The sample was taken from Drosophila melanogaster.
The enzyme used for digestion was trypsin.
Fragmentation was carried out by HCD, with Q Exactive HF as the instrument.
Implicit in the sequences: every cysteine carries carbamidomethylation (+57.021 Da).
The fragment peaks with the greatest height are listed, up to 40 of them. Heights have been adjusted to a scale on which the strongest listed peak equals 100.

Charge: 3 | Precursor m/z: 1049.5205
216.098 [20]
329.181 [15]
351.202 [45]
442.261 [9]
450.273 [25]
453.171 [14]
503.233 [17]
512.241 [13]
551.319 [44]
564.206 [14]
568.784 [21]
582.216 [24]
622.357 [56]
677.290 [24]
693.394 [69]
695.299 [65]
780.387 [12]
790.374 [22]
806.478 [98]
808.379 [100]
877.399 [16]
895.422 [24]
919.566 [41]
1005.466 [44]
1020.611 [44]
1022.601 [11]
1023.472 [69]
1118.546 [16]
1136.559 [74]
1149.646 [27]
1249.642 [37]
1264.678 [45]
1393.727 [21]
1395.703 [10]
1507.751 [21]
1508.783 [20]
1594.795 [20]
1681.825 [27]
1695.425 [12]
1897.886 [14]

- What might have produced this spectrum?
  EGHEELISQILSESSNEDETILAATVGFK, confident, 99%

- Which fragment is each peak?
  - 216.098: internal-SQ
- 329.181: internal-ISQ
- 351.202: y3
- 450.273: y4
- 453.171: b4
- 503.233: b9-H2O++
- 512.241: b9++
- 551.319: y5
- 564.206: b5-H2O
- 568.784: b10++
- 582.216: b5
- 622.357: y6
- 677.290: b6-H2O
- 693.394: y7
- 695.299: b6
- 780.387: a7
- 790.374: b7-H2O
- 806.478: y8
- 808.379: b7
- 895.422: b8
- 919.566: y9
- 1005.466: b9-H2O
- 1020.611: y10
- 1023.472: b9
- 1118.546: b10-H2O
- 1136.559: b10
- 1149.646: y11
- 1249.642: b11
- 1264.678: y12
- 1393.727: y13
- 1507.751: y14
- 1594.795: y15
- 1681.825: y16
- 1897.886: y18

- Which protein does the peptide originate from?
  Titin (sls, Q9I7U4), residues 7508 to 7536.

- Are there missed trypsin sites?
  There are none.

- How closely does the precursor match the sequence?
  Theory gives m/z 1049.5174; the error is then +3.0 ppm.